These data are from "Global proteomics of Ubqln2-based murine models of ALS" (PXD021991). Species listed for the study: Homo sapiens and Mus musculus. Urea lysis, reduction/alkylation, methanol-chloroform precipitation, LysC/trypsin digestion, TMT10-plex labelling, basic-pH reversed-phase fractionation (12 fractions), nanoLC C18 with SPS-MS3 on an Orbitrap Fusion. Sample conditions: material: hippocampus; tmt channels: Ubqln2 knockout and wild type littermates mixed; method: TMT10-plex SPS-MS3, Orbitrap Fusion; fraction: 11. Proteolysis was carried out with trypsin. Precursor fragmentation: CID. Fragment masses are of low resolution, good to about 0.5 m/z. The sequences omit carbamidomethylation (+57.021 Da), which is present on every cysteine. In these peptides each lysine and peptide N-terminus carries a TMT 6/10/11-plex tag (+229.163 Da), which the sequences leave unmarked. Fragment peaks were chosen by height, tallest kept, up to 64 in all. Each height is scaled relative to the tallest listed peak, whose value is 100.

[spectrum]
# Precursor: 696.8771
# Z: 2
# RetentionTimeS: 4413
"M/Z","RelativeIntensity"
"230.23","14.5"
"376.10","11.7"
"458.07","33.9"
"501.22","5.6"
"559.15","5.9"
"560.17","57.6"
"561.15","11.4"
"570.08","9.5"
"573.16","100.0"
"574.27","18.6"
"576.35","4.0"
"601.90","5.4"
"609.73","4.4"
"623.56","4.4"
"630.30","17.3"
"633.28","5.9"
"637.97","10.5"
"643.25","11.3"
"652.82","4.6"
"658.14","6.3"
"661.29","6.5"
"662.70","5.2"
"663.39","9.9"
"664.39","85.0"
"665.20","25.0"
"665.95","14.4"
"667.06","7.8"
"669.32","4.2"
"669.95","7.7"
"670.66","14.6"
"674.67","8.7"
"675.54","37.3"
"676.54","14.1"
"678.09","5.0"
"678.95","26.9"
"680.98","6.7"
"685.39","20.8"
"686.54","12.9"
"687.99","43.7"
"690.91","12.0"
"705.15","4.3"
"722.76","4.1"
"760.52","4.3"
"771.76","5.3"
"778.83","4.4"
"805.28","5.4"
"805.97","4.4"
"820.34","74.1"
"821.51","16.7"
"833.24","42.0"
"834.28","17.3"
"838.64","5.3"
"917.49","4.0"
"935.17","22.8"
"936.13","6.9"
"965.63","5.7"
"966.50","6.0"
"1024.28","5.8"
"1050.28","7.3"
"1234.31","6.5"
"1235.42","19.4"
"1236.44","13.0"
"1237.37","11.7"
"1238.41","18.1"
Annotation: [(665.95, "y6"), (669.95, "b4"), (705.15, "y7-H2O"), (458.07, "y4 or b2"), (935.17, "y9 or b7"), (687.99, "p-H2O++"), (667.06, "y6 M+1")]
Proposed peptide: DLPDGHAVSPR 65%
Measured neutral mass: 1391.740 Da